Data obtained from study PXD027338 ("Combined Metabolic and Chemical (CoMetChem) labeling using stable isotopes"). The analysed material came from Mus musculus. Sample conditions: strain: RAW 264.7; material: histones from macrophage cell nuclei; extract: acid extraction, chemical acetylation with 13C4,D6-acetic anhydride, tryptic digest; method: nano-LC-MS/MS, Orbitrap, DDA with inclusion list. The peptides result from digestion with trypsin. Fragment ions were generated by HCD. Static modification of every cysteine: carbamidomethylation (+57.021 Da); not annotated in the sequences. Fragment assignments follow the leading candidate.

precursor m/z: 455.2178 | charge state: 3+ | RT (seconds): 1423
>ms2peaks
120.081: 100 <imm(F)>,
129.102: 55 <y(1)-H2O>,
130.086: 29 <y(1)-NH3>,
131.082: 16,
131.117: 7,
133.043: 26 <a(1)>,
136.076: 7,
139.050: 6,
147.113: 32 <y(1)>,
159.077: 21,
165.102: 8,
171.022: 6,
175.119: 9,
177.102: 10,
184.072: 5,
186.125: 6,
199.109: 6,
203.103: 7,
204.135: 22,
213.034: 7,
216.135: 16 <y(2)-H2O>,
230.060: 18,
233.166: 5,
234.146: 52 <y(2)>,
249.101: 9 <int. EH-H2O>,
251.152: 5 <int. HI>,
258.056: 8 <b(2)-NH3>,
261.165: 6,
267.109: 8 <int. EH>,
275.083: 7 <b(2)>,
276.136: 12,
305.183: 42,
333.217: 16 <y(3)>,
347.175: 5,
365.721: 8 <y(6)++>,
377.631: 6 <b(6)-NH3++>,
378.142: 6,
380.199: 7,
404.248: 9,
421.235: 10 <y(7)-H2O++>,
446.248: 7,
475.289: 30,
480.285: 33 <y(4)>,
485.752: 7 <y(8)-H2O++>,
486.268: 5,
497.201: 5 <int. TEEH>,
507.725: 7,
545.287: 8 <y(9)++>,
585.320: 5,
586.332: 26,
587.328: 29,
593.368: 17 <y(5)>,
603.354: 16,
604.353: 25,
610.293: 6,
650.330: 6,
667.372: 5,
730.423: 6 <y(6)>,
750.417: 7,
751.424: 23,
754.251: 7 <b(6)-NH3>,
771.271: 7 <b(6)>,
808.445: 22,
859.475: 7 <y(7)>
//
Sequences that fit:
- CNTEEHIFVSK, 0.99
Monoisotopic mass: 1362.6238 Da
Mass error: +5.7 ppm
Explained intensity: 51%
Bond coverage: 8 of 10
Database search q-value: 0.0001
Source protein: Lysosome-associated membrane glycoprotein 1 (Lamp1, P11438)
Neutral mass: 1362.632 Da
Order not shown by the fragments: C1-N2, T3-E4
Probable second peptide in the scan: TGFQAVTGK [z=2] - 159.077 [b(2)] | 204.135 [y(2)] | 305.183 [y(3)] | 475.289 [y(5)] | 603.354 [y(6)] | 750.417 [y(7)]